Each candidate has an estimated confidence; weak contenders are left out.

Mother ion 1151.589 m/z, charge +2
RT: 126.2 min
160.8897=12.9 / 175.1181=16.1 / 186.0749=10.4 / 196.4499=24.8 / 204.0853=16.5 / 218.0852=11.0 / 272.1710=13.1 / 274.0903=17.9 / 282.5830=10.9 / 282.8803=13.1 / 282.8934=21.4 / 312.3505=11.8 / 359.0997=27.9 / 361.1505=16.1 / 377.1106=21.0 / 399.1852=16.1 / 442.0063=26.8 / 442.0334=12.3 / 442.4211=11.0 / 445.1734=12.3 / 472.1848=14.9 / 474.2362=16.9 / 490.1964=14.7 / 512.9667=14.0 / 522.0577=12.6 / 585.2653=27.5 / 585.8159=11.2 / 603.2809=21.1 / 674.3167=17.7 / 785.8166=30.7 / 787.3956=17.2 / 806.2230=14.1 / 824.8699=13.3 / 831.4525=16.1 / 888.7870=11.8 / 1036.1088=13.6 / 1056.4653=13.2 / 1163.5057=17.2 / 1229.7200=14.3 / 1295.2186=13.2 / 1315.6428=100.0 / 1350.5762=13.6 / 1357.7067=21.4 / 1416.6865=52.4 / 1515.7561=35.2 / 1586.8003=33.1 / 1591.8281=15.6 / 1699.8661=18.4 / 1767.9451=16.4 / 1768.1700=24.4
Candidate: ESC(cam)LILAVTPANSDLANSDALK
ID confidence: fairly high, 90%
Close rivals: none found
Molecular formula: C97H164N26O36S; Monoisotopic mass: 2301.1522 Da; Intensity explained: 44%; Bond coverage: 8 of 21; Organism: Sparus aurata; Precursor neutral mass: 2301.163 Da; Stretches of unproven order: E1-C3, P10-D14, L15-K22
Assigned peaks: 359.0997 = b(3)-H2O, 361.1505 = int(SC(cam)L), 377.1106 = b(3), 472.1848 = b(4)-H2O, 474.2362 = int(SC(cam)LI), 490.1964 = b(4), 585.2653 = b(5)-H2O, 603.2809 = b(5), 787.3956 = b(7), 831.4525 = y(8), 1315.6428 = y(13), 1416.6865 = y(14), 1515.7561 = y(15), 1586.8003 = y(16), 1699.8661 = y(17)

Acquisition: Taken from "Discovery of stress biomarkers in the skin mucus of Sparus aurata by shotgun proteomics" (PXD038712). Sample from Sparus aurata. Sample details: material: skin mucus; treatment: hypoxia. The digesting enzyme was trypsin. Spectra from Q Exactive.